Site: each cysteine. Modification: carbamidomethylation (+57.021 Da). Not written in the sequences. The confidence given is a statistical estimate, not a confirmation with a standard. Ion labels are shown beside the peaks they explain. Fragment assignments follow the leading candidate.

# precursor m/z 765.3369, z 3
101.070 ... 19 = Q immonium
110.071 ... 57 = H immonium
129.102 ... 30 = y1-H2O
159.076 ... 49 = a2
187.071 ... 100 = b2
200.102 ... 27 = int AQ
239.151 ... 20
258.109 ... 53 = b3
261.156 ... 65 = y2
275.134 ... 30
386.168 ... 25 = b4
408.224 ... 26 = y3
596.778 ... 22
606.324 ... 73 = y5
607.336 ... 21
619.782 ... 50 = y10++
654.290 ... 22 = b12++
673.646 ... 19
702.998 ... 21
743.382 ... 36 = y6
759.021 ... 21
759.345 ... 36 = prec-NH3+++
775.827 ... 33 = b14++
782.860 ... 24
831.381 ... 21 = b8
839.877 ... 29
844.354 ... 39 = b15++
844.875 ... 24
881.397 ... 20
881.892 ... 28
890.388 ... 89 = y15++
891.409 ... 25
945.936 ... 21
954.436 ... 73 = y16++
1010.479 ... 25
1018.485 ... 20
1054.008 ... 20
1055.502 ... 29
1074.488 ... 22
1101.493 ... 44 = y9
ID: DAAQKTDTSHHDQDHPTFNK selected as M+1 - fairly high, 90%
Calculated monoisotopic mass: 2292.0155 Da
Intensity explained: 69%
Backbone bonds with an ion: 12 of 19
Precursor neutral mass: 2292.989 Da (M+1 peak)
Order not fixed by the main ion series: D1-A2, T6-T8, S9-H10, Q13-D14, P16-T17, N19-K20

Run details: Sample: Homo sapiens. The peptide ions were fragmented by HCD.